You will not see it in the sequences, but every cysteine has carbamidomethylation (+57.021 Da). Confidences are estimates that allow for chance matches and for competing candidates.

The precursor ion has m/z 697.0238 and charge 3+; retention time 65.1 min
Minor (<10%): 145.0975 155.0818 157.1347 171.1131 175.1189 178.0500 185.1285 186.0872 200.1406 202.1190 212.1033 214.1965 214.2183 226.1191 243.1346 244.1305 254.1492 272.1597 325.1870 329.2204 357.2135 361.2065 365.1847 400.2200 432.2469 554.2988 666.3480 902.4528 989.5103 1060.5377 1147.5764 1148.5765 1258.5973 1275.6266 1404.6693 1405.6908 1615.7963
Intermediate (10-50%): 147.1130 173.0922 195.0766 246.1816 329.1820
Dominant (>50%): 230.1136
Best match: TQVATALEQSASHVSFADVK
Confidence in the match: very high, 99%
Modifications: none
Chemical formula: C90H145N25O32
Intensity explained: 84%
Neutral mass: 2088.050 Da
Residues whose order the peaks leave open: T1-Q2, T5-L7, S12-V14, S15-F16
Ions assigned: 145.0975 (internal AT-28), 147.1130 (y1), 155.0818 (internal AT-18), 157.1347 (internal AL-28), 171.1131 (internal VA), 173.0922 (internal AT), 185.1285 (internal AL), 202.1190 (a2), 212.1033 (b2-18), 226.1191 (internal ATA-18), 230.1136 (b2), 243.1346 (internal LE), 244.1305 (internal ATA), 246.1816 (y2), 254.1492 (internal VAT-18), 272.1597 (internal VAT), 329.1820 (b3), 357.2135 (internal ATAL), 361.2065 (y3), 400.2200 (b4), 432.2469 (y4), 554.2988 (b6-18), 666.3480 (y6), 989.5103 (y9), 1060.5377 (y10), 1147.5764 (y11), 1148.5765 (y11 13C), 1258.5973 (y12-17), 1275.6266 (y12), 1404.6693 (y13)

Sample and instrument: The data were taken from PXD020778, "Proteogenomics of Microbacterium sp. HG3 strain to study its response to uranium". The biological material was derived from Microbacterium sp. The sample: strain: HG3. Digestion: trypsin. Data acquired on Q Exactive HF.